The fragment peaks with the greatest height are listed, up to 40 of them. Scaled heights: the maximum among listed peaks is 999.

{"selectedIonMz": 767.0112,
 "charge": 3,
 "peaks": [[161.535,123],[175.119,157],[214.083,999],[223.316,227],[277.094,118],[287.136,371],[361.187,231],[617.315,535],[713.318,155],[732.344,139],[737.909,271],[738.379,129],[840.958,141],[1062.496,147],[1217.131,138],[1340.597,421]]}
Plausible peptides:
#1 GSSMVNFVHDYTTQDGHTFR (probable)
Mods: none
Formula: C99H143N29O33S
Theoretical neutral mass: 2298.0124 Da
Precursor mass error: -0.3 ppm
Share of listed intensity explained: 61%
Bond coverage: 5 of 19
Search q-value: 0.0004
Source protein: 30S ribosomal protein S3ae (rps3ae, A0A060HH27)
Species: Nitrososphaera viennensis
Observed mass: 2298.012 Da
Peak annotations: {"175.119": "y(1)", "214.083": "b(3)-H2O", "361.187": "int. VNF", "617.315": "y(5)", "732.344": "y(6)", "1062.496": "y(9)", "1340.597": "y(11)"}

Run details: Biological source: Nitrososphaera viennensis EN76. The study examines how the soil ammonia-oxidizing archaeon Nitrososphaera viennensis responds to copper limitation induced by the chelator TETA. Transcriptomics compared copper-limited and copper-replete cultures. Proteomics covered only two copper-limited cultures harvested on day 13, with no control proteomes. Sample details: strain: EN76; material: cells; treatment: copper limitation (TETA chelator); time: 13 days; extract: TRIzol protein extract. Peptides were generated by digestion with trypsin. Recorded on Q Exactive Plus. Multiply charged fragments may be listed at their singly charged m/z, since the data were charge-deconvoluted.